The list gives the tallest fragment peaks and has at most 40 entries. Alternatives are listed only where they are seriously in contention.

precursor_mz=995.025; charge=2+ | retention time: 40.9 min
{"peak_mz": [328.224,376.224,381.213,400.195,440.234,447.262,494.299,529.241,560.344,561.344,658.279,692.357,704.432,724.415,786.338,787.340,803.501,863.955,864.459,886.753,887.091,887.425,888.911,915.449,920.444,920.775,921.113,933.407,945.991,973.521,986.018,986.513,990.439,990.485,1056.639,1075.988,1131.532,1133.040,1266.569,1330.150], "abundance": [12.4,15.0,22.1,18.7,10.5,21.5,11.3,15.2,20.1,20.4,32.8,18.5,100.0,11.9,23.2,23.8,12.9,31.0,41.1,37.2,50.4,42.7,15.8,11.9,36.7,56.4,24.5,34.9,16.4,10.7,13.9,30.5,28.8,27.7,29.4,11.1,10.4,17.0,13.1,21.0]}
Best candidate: VYHEEQFGPVVPIISFK (99%)
Chemical formula: C96H141N21O25; Calculated mass: 1988.0407 Da; Bond coverage: 11 of 16
Fragment ions:
y6: 704.432
y15 2+ 13C: 864.459
b7: 933.407
b5: 658.279
y15 2+: 863.955
p-NH3 2+: 986.513
y10: 1056.639
b8: 990.439
b6: 786.338
y3: 381.213
b3: 400.195
b4: 529.241
p-H2O 2+: 986.018
y7: 803.501
y4: 494.299

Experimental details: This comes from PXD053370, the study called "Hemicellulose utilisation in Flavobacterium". Organism of origin: Flavobacterium sp. F52. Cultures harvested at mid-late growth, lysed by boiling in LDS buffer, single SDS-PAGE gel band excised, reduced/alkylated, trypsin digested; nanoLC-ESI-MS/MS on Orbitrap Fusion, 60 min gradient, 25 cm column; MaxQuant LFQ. Experimental condition: material: whole cells; medium: minimal A medium with glucose. Digested with trypsin. The measurements were made on Orbitrap Fusion.